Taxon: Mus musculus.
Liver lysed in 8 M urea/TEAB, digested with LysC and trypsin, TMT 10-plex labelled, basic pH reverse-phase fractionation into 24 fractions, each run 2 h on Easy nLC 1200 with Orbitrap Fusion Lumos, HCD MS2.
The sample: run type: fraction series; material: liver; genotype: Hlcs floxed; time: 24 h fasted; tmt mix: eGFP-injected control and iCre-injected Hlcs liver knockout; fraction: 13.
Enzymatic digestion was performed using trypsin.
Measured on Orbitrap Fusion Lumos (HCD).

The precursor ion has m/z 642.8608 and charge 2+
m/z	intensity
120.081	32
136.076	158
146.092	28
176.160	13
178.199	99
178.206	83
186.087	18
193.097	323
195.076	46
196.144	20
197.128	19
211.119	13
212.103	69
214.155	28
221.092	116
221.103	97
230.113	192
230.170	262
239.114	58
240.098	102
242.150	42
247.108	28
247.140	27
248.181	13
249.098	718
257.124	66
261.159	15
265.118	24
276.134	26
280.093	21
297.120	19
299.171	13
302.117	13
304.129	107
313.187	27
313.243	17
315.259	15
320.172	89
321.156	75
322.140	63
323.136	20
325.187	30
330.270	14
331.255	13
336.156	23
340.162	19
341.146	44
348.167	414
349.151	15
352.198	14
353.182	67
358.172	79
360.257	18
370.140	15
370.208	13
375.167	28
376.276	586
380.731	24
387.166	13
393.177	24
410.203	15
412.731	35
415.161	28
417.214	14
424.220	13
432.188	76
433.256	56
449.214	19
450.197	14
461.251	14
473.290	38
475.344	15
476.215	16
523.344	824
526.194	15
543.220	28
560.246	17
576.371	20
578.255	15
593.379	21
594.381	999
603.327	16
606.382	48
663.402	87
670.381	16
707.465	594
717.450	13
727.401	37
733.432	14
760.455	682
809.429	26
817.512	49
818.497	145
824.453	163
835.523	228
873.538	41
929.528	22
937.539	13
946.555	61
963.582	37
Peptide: GYTQQLAFK[+229.1629] - 99%
Mods: a TMT 6/10/11-plex tag on K9
Molecular formula: C57[13C]4H94N13[15N]O16
Theoretical neutral mass: 1283.7077 Da
Mass error: -0.5 ppm
Matched intensity: 57%
Backbone bonds with an ion: 7 of 8
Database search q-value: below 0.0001
Assigned peaks: imm. F = 120.081 | imm. Y = 136.076 | a2+ = 193.097 | internal TQ-H2O = 212.103 | internal QL-CO = 214.155 | b2+ = 221.092 | internal TQ = 230.113 | intact tag = 230.170 | internal QL = 242.150 | internal YT-H2O = 247.108 | internal QQ = 257.124 | internal YT = 265.118 | b3-H2O+ = 304.129 | internal QLA = 313.187 | b3+ = 322.140 | internal TQQ-H2O = 340.162 | internal TQQ = 358.172 | internal QQL = 370.208 | internal YTQ-H2O = 375.167 | y1+ = 376.276 | internal YTQ = 393.177 | b4-H2O+ = 432.188 | b4+ = 450.197 | y2+ = 523.344 | b5-H2O+ = 560.246 | y3-H2O+ = 576.371 | b5+ = 578.255 | y3+ = 594.381 | y4+ = 707.465 | y5-NH3+ = 818.497 | y5+ = 835.523 | y6-NH3+ = 946.555 | y6+ = 963.582